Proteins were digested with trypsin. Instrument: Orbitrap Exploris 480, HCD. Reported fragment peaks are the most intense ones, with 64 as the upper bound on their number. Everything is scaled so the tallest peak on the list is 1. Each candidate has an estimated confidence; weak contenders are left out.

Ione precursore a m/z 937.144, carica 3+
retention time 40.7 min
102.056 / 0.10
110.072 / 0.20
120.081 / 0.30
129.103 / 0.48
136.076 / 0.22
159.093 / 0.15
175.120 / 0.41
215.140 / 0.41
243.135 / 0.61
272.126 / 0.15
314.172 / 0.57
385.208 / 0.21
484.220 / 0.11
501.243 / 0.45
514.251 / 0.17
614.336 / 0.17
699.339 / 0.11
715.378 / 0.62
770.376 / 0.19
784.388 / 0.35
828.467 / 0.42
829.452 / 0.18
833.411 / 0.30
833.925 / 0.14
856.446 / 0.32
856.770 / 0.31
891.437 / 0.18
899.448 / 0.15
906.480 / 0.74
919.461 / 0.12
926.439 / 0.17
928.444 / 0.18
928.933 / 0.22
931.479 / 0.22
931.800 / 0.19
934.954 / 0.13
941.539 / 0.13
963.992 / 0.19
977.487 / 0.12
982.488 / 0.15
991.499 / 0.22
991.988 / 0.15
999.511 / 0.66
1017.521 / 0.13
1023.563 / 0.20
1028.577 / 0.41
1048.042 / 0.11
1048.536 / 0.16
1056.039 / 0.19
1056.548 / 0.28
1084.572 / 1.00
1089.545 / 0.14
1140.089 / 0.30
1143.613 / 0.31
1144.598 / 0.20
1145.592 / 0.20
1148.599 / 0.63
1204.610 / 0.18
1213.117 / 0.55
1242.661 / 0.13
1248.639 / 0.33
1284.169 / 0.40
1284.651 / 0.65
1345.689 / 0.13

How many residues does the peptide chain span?
Number of residues: 25.

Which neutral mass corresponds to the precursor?
2808.410 Da, calculated as (m/z − 1.00728) × 3.

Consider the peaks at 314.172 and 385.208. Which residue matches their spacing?
Spacing 71.036 -> alanine (A), residue mass 71.037.

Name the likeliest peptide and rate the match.
LEAAEQGIADFREHVDSLITIPNDR
Confidence in the match: 99%

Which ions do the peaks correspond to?
102.06 imm(E)
110.07 imm(H)
120.08 imm(F)
175.12 y1
215.14 a2
243.14 b2
272.13 int. EAA
314.17 b3
385.21 b4
484.22 y4-17
501.24 y4
514.25 b5
614.34 y5
699.34 b7
715.38 y6
784.39 b14^2
828.47 y7
833.93 b15^2
891.44 b16^2
899.45 y24^3
906.48 y15^2
926.44 b17-17^2
931.48 p-17^3
934.95 b17^2
941.54 y8
963.99 y16^2
982.49 b18-18^2
991.50 b18^2
999.51 y17^2
1028.58 y9
1048.04 b19^2
1048.54 b19^2 iso1
1056.04 y18^2
1056.55 y18^2 iso1
1084.57 y19^2
1089.55 b20-18^2
1140.09 y20-17^2
1143.61 y10
1148.60 y20^2
1204.61 y21-17^2
1213.12 y21^2
1242.66 y11
1248.64 y22^2
1284.17 y23^2
1284.65 b12-17